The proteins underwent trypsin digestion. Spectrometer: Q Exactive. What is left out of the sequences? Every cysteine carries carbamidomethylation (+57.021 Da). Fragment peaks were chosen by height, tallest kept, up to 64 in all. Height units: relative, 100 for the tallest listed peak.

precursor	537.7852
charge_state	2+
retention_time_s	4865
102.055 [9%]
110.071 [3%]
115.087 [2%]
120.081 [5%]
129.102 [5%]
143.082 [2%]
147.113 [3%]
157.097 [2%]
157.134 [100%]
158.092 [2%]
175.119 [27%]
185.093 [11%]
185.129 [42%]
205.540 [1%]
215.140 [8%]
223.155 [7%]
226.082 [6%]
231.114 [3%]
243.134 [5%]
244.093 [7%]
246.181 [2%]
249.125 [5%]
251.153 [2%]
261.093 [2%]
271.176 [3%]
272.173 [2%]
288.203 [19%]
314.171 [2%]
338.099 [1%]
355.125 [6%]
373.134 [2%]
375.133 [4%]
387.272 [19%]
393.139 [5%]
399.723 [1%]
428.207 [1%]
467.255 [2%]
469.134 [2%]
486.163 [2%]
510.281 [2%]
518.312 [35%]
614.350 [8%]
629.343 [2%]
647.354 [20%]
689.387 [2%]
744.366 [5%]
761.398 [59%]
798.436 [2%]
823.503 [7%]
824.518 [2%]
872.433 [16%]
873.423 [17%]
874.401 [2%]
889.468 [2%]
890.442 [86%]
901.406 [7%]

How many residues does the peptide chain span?
9 amino acid residues.

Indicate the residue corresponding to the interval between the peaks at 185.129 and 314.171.
The separation is 129.042, consistent with glutamate (E) at residue mass 129.043.

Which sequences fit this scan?
ALENEMVLR [confident]

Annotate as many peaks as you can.
immonium E: 102.055
a2: 157.134
y1-NH3: 158.092
y1: 175.119
b2: 185.129
internal-LE-CO: 215.140
internal-EN-H2O: 226.082
internal-LE: 243.134
internal-EN: 244.093
internal-EM: 261.093
y2-NH3: 271.176
y2: 288.203
b3: 314.171
internal-ENE-H2O: 355.125
internal-ENE: 373.134
internal-NEM: 375.133
y3: 387.272
y4: 518.312
y5-H2O: 629.343
y5: 647.354
y6-NH3: 744.366
y6: 761.398
y7-H2O: 872.433
y7: 890.442

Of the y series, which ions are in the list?
y1, y2, y3, y4, y5, y6 and y7.

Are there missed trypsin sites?
Zero.

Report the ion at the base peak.
The identity of the m/z 157.134 peak is a2: the first 2 residues (AL), charge 1+, minus CO.

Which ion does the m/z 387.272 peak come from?
The peak at m/z 387.272 is the ion y3, which here means the last 3 residues (VLR), charge 1+.